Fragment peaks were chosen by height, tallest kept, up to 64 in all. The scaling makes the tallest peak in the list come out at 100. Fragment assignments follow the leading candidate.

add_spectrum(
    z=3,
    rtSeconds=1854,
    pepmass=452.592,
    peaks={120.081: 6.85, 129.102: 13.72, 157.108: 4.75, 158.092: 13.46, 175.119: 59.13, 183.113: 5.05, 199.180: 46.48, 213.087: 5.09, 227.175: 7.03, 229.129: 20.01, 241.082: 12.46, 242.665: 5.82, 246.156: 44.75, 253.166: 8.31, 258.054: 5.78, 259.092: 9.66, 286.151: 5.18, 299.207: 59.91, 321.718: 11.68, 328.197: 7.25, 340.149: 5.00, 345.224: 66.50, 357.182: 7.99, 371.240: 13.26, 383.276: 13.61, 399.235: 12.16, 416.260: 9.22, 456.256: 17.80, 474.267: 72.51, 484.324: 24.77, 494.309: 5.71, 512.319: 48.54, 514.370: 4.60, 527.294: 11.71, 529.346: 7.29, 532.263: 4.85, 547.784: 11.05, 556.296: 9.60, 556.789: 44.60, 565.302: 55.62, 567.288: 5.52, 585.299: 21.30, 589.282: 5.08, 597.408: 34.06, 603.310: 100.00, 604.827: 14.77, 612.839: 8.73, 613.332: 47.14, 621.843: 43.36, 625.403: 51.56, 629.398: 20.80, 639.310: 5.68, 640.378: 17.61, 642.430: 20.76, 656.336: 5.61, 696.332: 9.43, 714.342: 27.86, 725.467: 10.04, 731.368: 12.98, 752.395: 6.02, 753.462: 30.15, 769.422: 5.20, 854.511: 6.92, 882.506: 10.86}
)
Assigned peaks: 175.119: y1 +R | 246.156: y2 +A | 345.224: y3 +V | 474.267: y4 +E | 603.310: y5 +E | 731.368: y6 +Q | 565.302: y9^2 +REL | 621.843: y10^2 +I | 227.175: b2 +LI | 383.276: b3 +R | 512.319: b4 +E | 625.403: b5 +L | 753.462: b6 +Q | 882.506: b7 +E | 157.108: y1-H2O | 158.092: y1-NH3 | 229.129: y2-NH3 | 328.197: y3-NH3 | 456.256: y4-H2O | 585.299: y5-H2O | 714.342: y6-NH3 | 357.182: y6-H2O^2 | 556.296: y9-H2O^2 | 556.789: y9-NH3^2 | 612.839: y10-H2O^2 | 613.332: y10-NH3^2 | 494.309: b4-H2O | 199.180: a2 | 484.324: a4 | 597.408: a5 | 725.467: a6 | 854.511: a7 | 241.082: int(EE-H2O) | 259.092: int(EE) | 286.151: int(RE) | 399.235: int(IRE) | 527.294: int(RELQ)
Sequence: LIRELQEEVAR, probability 99%
Chemical formula: C58H102N18O19 | Intensity explained: 78% | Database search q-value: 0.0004 | From protein: Kinesin-like protein KIF1C (KIF1C, O43896) | Residues: 362-372 | Species: Homo sapiens | Neutral mass: 1354.754 Da

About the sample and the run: Digestion: trypsin. Instrument for these spectra: Orbitrap Fusion.